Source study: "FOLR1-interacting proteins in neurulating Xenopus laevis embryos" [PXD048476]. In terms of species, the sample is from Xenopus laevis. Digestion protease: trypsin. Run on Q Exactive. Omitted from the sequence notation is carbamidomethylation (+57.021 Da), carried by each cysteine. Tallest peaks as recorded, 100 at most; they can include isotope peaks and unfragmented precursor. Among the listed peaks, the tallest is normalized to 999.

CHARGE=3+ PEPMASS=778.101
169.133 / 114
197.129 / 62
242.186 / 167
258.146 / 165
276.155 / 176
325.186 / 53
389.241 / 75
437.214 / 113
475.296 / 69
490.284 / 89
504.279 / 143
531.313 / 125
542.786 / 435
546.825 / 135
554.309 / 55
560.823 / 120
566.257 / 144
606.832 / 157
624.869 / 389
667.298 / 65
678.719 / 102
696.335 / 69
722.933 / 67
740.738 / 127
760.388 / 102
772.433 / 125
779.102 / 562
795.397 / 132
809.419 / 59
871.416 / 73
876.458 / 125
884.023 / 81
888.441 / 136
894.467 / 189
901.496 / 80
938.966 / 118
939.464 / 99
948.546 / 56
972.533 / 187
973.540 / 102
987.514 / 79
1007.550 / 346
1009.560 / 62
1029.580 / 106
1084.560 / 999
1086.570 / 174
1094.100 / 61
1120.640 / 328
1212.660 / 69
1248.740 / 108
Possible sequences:
1) IGEHETKVILKPVQNDAAIEK, probability 99%
Calculated monoisotopic mass: 2331.2798 Da
Share of listed intensity explained: 74%
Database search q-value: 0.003
Peptide ends: one end was not made by the enzyme
Matched peaks:
internal-PV-CO: 169.133
internal-PV: 197.129
internal-LK: 242.186
y2-H2O: 258.146
y2: 276.155
internal-PVQ: 325.186
y3: 389.241
b4: 437.214
b9++: 504.279
y5: 531.313
y10++: 542.786
b10++: 560.823
b5: 566.257
y11++: 606.832
b11++: 624.869
b6: 667.298
b13++: 722.933
y7: 760.388
parent-NH3+++: 772.433
b7: 795.397
y8-NH3: 871.416
b8-H2O: 876.458
y16++: 884.023
y8: 888.441
b8: 894.467
b16++: 901.496
y17++: 948.546
b18++: 972.533
y9: 987.514
b9: 1007.550
y10: 1084.560
b10: 1120.640
y11: 1212.660
b11: 1248.740